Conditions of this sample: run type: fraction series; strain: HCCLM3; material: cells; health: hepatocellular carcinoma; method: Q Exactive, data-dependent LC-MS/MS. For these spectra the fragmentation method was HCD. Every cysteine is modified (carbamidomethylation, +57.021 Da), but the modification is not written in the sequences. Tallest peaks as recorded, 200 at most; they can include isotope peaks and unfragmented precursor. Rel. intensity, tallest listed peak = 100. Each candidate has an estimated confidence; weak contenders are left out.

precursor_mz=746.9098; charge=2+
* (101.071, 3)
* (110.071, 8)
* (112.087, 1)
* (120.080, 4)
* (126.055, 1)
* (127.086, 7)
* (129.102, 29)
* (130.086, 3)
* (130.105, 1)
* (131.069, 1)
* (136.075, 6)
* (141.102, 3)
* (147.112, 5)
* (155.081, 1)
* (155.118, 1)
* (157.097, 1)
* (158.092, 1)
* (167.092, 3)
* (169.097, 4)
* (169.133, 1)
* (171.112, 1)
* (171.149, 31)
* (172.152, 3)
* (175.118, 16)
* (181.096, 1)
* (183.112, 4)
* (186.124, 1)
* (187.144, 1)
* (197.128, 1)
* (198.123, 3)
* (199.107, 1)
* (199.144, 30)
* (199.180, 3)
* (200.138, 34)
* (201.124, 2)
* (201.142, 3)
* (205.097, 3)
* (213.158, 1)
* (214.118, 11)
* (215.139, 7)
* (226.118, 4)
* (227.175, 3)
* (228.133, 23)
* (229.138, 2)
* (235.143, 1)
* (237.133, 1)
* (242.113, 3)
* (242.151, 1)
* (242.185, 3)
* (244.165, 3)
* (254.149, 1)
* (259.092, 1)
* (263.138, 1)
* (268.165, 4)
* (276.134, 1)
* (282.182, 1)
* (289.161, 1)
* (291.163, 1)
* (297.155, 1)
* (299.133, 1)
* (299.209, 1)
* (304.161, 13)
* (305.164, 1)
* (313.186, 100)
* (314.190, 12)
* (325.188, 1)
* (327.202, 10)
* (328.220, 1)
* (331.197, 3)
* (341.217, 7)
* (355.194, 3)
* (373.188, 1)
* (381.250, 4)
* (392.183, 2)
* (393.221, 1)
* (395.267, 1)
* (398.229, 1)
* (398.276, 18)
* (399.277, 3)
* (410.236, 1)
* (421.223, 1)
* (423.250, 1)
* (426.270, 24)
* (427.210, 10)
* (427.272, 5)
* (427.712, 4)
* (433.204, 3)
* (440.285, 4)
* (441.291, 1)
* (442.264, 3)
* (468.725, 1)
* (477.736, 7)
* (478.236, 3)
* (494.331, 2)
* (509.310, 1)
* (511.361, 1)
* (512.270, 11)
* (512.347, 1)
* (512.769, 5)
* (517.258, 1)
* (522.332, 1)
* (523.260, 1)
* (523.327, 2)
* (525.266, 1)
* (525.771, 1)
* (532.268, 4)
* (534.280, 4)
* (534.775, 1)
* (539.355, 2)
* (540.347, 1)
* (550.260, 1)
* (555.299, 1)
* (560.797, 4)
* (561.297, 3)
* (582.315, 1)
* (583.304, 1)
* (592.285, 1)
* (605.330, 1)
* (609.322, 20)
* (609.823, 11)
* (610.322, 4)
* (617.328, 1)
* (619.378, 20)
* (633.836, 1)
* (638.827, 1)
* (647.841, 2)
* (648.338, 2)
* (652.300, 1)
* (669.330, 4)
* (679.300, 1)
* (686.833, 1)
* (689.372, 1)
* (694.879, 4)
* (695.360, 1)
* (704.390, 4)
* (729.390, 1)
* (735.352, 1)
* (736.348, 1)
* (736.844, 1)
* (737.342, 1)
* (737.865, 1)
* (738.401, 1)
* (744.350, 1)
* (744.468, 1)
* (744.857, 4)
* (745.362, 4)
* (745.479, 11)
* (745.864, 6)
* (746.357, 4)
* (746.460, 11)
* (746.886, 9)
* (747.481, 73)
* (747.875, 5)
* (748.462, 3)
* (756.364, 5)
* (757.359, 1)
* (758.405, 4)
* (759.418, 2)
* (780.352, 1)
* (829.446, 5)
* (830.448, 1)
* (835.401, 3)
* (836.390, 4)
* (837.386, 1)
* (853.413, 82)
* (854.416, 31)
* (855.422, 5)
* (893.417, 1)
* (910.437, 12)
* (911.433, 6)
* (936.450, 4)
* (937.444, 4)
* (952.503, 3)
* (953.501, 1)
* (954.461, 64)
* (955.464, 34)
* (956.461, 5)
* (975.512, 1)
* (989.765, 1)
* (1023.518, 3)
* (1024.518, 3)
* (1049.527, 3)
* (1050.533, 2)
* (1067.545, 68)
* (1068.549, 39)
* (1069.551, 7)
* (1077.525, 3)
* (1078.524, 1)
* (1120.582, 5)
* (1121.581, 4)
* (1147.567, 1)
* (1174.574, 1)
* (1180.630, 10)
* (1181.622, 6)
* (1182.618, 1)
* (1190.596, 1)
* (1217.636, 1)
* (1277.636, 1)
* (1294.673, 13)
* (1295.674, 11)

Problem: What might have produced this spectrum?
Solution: VVNIITPSHVEER
P(correct): 99%

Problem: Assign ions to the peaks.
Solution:
- y1, 175.118
- y2, 304.161
- y3, 433.204
- y4, 532.268
- y5, 669.330
- y6, 756.364
- y7, 853.413
- y7^2+, 427.210
- y8, 954.461
- y8^2+, 477.736
- y9, 1067.545
- y9^2+, 534.280
- y10, 1180.630
- y11, 1294.673
- y11^2+, 647.841
- b2, 199.144
- b3, 313.186
- b4, 426.270
- b5, 539.355
- y1-NH3, 158.092
- y5-NH3, 652.300
- y7-H2O, 835.401
- y7-NH3, 836.390
- y8-H2O, 936.450
- y8-NH3, 937.444
- y8-H2O^2+, 468.725
- y9-H2O, 1049.527
- y9-H2O^2+, 525.266
- y11-NH3, 1277.636
- b5-NH3, 522.332
- a2, 171.149
- a4, 398.276
- a5, 511.361
- p-NH3^2+, 738.401
- TP-CO internal, 171.112
- TP-H2O internal, 181.096
- VN-CO internal, 186.124
- IT-CO internal, 187.144
- IT-H2O internal, 197.128
- TP internal, 199.107
- II-CO internal, 199.180
- NI-CO internal, 200.138
- VN internal, 214.118
- IT internal, 215.139
- II internal, 227.175
- NI internal, 228.133
- HV internal, 237.133
- EE internal, 259.092
- VNI internal, 327.202
- IIT internal, 328.220
- NII internal, 341.217
- VNII internal, 440.285
- NIIT internal, 442.264
- PSHVE internal, 550.260
- PSHVEE internal, 679.300
- H immonium, 110.071
- R-NH3 immonium, 112.087
- a2 M+1, 172.152
- NI-CO internal M+1, 201.142
- NI internal M+1, 229.138
- y2 M+1, 305.164
- b3 M+1, 314.190
- a4 M+1, 399.277
- b4 M+1, 427.272
- y7^2+ M+1, 427.712
- VNII internal M+1, 441.291
- y8^2+ M+1, 478.236
- y9-H2O^2+ M+1, 525.771
- y11^2+ M+1, 648.338
- y7 M+1, 854.416
- y7 M+2, 855.422
- y8 M+1, 955.464
- y8 M+2, 956.461
- y9-H2O M+1, 1050.533
- y9 M+1, 1068.549
- y9 M+2, 1069.551
- y11 M+1, 1295.674

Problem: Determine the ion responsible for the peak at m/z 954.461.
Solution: At m/z 954.461: y8, corresponding to the last 8 residues (TPSHVEER), charge 1+.